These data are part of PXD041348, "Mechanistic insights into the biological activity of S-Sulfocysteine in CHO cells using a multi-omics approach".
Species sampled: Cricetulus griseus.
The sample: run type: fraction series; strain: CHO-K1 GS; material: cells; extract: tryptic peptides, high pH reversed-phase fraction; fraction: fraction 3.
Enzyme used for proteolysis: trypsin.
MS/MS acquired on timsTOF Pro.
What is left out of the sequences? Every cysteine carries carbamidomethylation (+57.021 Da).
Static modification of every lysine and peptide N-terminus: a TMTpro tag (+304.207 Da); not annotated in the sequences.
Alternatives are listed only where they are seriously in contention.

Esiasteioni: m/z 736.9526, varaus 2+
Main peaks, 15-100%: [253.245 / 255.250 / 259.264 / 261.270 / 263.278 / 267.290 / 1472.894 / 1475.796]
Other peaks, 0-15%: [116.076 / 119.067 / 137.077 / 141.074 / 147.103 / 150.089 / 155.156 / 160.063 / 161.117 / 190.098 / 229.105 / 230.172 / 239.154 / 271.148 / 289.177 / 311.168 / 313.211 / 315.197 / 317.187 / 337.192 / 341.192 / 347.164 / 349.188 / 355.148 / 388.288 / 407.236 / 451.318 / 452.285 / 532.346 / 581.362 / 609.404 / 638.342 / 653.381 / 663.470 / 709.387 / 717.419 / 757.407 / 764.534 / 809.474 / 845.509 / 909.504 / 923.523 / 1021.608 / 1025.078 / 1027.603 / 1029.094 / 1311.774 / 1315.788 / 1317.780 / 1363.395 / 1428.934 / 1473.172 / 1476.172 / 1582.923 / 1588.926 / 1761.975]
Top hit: FEGATVLK (0.90)
Chemical formula: C56[13C]14H115N11[15N]4O18 | Backbone bonds with an ion: 6 of 7
Ions assigned: {"y(1)+": 451.32, "y(3)+": 663.47, "y(4)+": 764.53, "y(7)+": 1021.61, "b(1)+": 452.29, "b(3)+": 638.34, "b(4)+": 709.39, "b(6)+": 909.50, "precursor+": 1472.89}